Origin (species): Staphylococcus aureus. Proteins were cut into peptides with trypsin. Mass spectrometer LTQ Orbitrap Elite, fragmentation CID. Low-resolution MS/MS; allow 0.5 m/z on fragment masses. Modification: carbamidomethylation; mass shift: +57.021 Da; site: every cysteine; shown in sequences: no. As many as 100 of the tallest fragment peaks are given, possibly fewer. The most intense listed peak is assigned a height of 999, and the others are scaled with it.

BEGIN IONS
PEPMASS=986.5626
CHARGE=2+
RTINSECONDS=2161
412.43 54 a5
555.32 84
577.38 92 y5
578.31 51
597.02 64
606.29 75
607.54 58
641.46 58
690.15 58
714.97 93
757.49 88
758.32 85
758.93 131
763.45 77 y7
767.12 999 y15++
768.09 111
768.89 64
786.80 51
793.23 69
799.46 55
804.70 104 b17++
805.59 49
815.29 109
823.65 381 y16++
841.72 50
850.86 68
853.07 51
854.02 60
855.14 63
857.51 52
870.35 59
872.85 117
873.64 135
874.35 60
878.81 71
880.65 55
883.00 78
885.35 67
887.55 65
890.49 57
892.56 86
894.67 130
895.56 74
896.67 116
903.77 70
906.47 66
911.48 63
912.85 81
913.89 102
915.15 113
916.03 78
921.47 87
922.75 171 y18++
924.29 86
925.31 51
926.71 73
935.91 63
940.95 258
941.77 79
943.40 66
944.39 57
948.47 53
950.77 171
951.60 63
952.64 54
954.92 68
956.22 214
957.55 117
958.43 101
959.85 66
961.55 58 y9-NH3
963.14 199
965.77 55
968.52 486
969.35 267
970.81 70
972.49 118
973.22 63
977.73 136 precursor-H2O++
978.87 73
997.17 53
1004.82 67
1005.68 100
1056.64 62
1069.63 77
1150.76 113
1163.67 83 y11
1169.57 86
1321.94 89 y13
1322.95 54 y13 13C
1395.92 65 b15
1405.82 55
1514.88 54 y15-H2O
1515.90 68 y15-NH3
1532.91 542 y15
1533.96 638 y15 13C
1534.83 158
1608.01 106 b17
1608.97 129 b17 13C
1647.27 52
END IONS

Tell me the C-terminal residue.
That is lysine (K).

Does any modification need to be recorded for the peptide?
No, there is none to report.

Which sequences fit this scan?
1) GAVVLPNGTGKSQSVLVFAK (prob. 0.99)